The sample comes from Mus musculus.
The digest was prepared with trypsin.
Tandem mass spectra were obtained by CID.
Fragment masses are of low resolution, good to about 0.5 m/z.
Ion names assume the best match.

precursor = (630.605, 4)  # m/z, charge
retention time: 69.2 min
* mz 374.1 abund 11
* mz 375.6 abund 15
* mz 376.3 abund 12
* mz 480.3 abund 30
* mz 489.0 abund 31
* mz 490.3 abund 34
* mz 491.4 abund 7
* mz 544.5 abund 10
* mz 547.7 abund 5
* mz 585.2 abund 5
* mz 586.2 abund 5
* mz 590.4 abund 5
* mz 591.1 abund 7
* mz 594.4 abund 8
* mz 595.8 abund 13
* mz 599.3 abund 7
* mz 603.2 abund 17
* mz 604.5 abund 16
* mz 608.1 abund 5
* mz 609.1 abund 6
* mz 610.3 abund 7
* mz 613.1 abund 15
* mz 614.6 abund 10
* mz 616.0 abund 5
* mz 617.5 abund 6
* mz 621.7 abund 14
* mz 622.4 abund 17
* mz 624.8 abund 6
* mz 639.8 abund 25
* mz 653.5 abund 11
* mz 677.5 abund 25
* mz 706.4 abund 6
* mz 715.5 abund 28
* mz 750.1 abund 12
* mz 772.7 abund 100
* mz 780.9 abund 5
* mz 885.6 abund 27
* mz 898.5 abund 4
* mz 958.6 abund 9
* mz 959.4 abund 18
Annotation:
mz,ion
490.3,y2
603.2,y3
750.1,y4
375.6,y4^2
780.9,y11^2
489.0,b2
480.3,b4^2
594.4,b6^2
715.5,b8^2
772.7,b9^2
885.6,b11^2
706.4,b8-H2O^2
491.4,y2 13C
Call: (tmt)-MQLK(tmt)PMEINPEM(ox)LNK(tmt) [firm, 99%]
Modified residues: a TMT 6/10/11-plex tag on the N-terminus, a TMT 6/10/11-plex tag on K4, oxidation on M12 and a TMT 6/10/11-plex tag on K15; Molecular formula: C102[13C]12H194N23[15N]3O30S3; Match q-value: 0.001; Protein: Ubiquitin carboxyl-terminal hydrolase isozyme L1 (Uchl1, Q9R0P9); Location: 1-15; Stretches of unproven order: M1-Q2, L3-K4, P5-M6, E7-I8, P10-E11, N14-K15